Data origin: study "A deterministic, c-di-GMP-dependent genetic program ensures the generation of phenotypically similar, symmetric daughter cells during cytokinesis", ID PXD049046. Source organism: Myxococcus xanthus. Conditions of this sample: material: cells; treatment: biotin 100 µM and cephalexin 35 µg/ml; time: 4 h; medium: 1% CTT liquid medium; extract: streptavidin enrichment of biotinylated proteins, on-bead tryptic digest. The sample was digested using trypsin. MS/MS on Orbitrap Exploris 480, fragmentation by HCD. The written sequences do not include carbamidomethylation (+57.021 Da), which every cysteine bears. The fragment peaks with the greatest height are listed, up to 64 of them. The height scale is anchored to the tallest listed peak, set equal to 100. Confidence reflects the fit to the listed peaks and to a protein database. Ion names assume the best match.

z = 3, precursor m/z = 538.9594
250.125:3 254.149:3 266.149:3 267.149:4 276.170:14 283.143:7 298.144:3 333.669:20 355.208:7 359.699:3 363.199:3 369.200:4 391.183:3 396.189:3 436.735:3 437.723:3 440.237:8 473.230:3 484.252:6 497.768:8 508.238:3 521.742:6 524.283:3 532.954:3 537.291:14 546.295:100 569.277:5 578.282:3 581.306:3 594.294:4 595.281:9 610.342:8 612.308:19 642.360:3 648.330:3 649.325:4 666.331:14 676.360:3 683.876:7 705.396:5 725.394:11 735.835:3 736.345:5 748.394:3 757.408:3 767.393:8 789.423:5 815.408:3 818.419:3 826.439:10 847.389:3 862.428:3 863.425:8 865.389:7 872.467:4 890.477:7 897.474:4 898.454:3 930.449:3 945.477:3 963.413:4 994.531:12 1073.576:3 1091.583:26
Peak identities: 355.208 (y3 +HAK), 484.252 (y4 +E), 612.308 (y5 +Q), 725.394 (y6 +L), 363.199 (y6^2), 826.439 (y7 +T), 897.474 (y8 +A), 994.531 (y9 +P), 497.768 (y9^2), 1091.583 (y10 +P), 546.295 (y10^2), 610.342 (y11^2 +K), 683.876 (y12^2 +F), 757.408 (y13^2 +F), 396.189 (b3 +TFF), 524.283 (b4 +K), 359.699 (b6^2 +PP), 789.423 (b7 +A), 890.477 (b8 +T), 594.294 (y5-H2O), 595.281 (y5-NH3), 298.144 (y5-NH3^2), 440.237 (y8-H2O^2), 1073.576 (y10-H2O), 537.291 (y10-H2O^2), 872.467 (b8-H2O), 436.735 (b8-H2O^2), 532.954 (p-H2O^3), 266.149 (int(PPA)), 276.170 (int(FK))
Putative peptide: TFFKPPATLQEHAK
Est. probability: 0.99
Could also be: none close
Formula: C76H115N19O20; Calculated mass: 1613.8566 Da; Explained intensity: 66%; Backbone bonds with an ion: 11 of 13; Protein: Chorismate synthase (aroC, A0AAE6KSR8); Species: Myxococcus xanthus; Observed mass: 1613.856 Da